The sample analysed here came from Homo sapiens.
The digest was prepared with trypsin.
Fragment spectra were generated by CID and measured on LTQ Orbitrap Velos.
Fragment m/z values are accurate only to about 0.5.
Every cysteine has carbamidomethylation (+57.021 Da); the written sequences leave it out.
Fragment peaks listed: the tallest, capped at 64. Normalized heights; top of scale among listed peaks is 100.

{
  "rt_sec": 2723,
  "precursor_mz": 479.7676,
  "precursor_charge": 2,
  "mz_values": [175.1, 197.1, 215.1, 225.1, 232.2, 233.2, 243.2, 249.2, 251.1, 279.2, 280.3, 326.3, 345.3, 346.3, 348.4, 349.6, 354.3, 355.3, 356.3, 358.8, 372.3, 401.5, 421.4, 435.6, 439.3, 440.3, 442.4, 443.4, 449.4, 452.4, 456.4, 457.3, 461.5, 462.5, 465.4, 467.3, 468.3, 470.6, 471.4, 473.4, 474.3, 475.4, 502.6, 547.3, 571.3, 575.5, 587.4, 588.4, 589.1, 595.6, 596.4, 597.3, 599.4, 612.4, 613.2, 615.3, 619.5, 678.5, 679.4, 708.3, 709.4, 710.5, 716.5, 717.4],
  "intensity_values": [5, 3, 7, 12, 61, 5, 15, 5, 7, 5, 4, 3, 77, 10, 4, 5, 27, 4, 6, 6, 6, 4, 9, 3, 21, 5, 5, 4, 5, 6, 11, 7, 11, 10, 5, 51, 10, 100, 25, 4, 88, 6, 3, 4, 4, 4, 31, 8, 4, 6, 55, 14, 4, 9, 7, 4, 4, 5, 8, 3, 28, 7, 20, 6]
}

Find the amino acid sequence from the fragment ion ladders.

A precursor at m/z 479.7676 with charge 2+ means a neutral mass of 957.521 Da.

y fragments, read from the C-terminus, starting with one water and one proton (19.018):
y1 175.1: +156.1 = R
y2 232.2: +57.1 = G
y3 345.3: +113.1 = L/I
y4 474.3: +129.0 = E
y5 587.4: +113.1 = L/I
y6 716.5: +129.1 = E
MH+ minus the last y ion: 242.0 = a mass that would fit E + L/I, or K/Q + N

Beginning at a proton (1.007), read the b ions from the N-terminus:
b2 243.2: +242.2 = a mass that would fit E + L/I, or K/Q + N
b3 372.3: +129.1 = E

The steps fix [gap 242.2]ELELGR, where a mass stands for residues that they leave open. Leu and Ile weigh the same, so both are written L.

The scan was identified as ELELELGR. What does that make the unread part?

242.2 Da is EL, whose residues add up to 242.127.
Whole peptide: calculated 957.513 Da, measured 957.521.

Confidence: firm
Annotated peaks: 470.6 = parent-H2O^2, 474.3 = y4, 345.3 = y3, 232.2 = y2, 596.4 = b5-H2O, 467.3 = b4-H2O, 587.4 = y5, 709.4 = b6-H2O, 354.3 = b3-H2O, 716.5 = y6, 243.2 = b2, 597.3 = b5-H2O M+1, 225.1 = b2-H2O, 456.4 = y4-H2O, 468.3 = b4-H2O M+1, 588.4 = y5 M+1, 710.5 = b6-H2O M+1, 717.4 = y6 M+1, 475.4 = y4 M+1, 372.3 = b3, 175.1 = y1, 355.3 = b3-H2O M+1